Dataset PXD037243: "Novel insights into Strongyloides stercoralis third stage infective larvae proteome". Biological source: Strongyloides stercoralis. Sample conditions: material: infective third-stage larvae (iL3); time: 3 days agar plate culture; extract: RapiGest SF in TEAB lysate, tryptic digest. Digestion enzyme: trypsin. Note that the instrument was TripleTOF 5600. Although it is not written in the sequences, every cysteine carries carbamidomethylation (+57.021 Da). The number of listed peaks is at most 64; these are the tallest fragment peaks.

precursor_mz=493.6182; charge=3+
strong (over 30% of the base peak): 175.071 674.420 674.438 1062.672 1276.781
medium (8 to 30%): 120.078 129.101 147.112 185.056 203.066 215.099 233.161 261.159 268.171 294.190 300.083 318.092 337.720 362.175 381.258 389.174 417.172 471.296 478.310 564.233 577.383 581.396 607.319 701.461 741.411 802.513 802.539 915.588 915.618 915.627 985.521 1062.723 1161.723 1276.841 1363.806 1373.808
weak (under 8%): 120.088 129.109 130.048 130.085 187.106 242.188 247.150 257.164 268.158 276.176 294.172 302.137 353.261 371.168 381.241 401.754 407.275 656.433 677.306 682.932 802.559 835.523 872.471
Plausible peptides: {"DSDVFLKPVAIFK": "99%"}
Mods: none | Precursor error: +9.9 ppm | Backbone bonds with an ion: 9 of 12 | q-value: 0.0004 | Protein: Glutamine synthetase (A0A0K0EAQ7) | Species: Strongyloides stercoralis
Fragment matches: 1276.78 is y11+, 674.42 is y6+, 1062.67 is y9+, 175.07 is a2+, 1363.81 is y12+, 318.09 is b3+, 129.10 is y1-H2O+, 1161.72 is y10+, 478.31 is y4+, 120.08 is F immonium, 802.51 is y7+, 300.08 is b3-H2O+, 203.07 is b2+, 915.59 is y8+, 337.72 is y6++, 185.06 is b2-H2O+, 147.11 is y1+, 564.23 is b5+, 261.16 is internal FL, 677.31 is b6+, 242.19 is internal LK, 130.09 is y1-NH3+